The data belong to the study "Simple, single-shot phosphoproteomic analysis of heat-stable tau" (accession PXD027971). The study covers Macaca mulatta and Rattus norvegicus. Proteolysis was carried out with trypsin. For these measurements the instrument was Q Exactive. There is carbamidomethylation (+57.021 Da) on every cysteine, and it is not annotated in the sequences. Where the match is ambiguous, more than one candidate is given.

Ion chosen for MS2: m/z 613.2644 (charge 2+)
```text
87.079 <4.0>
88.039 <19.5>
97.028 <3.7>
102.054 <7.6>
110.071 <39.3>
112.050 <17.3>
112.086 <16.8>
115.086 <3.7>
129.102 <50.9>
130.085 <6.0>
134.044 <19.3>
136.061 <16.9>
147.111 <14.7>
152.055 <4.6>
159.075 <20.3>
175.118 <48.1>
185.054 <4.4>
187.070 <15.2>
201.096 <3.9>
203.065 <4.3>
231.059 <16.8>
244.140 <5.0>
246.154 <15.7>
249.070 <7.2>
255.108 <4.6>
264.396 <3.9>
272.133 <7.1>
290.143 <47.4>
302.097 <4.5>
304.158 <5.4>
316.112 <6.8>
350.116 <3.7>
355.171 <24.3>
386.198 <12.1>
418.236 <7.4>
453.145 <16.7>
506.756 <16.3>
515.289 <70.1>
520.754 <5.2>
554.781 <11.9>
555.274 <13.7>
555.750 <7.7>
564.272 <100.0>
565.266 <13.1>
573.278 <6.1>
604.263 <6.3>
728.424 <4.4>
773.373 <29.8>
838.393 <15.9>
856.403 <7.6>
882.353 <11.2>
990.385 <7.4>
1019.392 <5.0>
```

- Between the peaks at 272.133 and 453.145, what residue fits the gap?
  A gap of 181.012 fits threonine (T) with phosphorylation, residue mass 181.014.

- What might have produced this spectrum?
  DRT(ph)PEEKDR
Assignment confidence: secure

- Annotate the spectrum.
  564.27: parent-98^2+, 175.12: y1, 290.14: y2, 773.37: y6, 355.17: b3-98, 88.04: a1, 112.09: Imm-R-17, 453.15: b3, 506.76: y8-98^2+, 838.39: b7-98, 555.75: y8^2+, 102.05: Imm-E, 856.40: y7-98, 418.24: y3, 272.13: b2, 244.14: a2, 255.11: b2-17